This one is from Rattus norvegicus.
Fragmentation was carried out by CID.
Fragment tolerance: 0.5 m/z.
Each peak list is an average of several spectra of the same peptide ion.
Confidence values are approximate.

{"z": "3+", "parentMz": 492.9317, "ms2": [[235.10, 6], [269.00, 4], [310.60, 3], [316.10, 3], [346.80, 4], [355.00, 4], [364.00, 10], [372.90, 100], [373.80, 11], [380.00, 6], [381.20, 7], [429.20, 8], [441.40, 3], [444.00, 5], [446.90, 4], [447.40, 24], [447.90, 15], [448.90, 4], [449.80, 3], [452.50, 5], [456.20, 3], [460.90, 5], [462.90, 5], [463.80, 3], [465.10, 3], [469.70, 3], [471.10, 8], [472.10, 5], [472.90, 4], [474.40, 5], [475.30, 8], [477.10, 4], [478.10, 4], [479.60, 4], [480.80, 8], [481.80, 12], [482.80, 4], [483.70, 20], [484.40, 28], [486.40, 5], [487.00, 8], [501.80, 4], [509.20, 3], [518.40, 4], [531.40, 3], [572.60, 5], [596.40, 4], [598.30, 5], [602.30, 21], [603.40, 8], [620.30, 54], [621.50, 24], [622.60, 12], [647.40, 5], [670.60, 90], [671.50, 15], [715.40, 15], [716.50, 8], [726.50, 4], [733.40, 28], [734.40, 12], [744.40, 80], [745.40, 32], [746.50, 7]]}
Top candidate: HPVTGQIPEENKK, 0.99
Mods: none
Calculated monoisotopic mass: 1475.7732 Da
Matched intensity: 60%
Order not shown by the fragments: V3-Q6, E10-K13
Peak assignments: 372.90 [y6^2] | 670.60 [y12^2] | 744.40 [y6] | 620.30 [b6] | 745.40 [y6 iso1] | 733.40 [b7] | 484.40 [y8-H2O^2] | 447.40 [y12^3] | 715.40 [b7-H2O] | 734.40 [b7 iso1] | 487.00 [p-H2O^3] | 716.50 [b7-H2O iso1] | 235.10 [b2] | 647.40 [y5] | 518.40 [y4]